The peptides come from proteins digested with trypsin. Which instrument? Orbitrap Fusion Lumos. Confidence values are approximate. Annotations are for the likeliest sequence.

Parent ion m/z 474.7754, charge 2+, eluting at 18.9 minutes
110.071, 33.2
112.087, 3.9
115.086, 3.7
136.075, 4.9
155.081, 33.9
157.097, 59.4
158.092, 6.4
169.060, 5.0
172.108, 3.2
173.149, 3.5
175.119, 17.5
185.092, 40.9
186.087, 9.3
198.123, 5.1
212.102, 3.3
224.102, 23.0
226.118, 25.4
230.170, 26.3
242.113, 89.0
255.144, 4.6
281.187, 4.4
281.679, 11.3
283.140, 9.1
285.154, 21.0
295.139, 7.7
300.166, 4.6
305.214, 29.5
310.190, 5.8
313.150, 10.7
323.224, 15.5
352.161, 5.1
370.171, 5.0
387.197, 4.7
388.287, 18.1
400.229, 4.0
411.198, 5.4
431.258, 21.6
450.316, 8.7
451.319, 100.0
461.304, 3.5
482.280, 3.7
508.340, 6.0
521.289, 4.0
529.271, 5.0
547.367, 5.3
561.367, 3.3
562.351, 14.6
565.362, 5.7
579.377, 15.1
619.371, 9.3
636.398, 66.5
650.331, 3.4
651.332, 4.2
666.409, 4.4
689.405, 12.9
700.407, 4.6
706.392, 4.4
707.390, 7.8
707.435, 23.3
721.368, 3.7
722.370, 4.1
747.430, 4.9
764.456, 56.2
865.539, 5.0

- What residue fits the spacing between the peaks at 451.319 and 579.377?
  The separation is 128.058, consistent with glutamine (Q) at residue mass 128.059.

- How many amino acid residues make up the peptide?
  Number of residues: 7.

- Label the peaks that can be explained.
  155.08 = internal-PG, 157.10 = a2, 158.09 = internal-GQ-CO, 185.09 = b2, 186.09 = internal-GQ, 224.10 = b3-H2O, 226.12 = internal-PGA, 242.11 = b3, 283.14 = internal-PGAG, 285.15 = a4, 295.14 = b4-H2O, 305.21 = cleaved tag, 313.15 = b4, 352.16 = b5-H2O, 370.17 = b5, 411.20 = internal-PGAGQ, 431.26 = y6^2, 451.32 = y1, 561.37 = y2-H2O, 562.35 = y2-NH3, 579.38 = y2, 619.37 = y3-NH3, 636.40 = y3, 707.44 = y4, 747.43 = y5-NH3, 764.46 = y5

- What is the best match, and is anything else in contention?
  SPGAGQK(tmtpro) - 0.99

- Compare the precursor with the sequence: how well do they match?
  A theoretical m/z of 474.7753 puts the error at +0.2 ppm.

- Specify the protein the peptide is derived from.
  Sphingomyelin phosphodiesterase 3 (Smpd3, Q9JJY3), residues 587 to 593 (not unique: other genes encoding it, 1).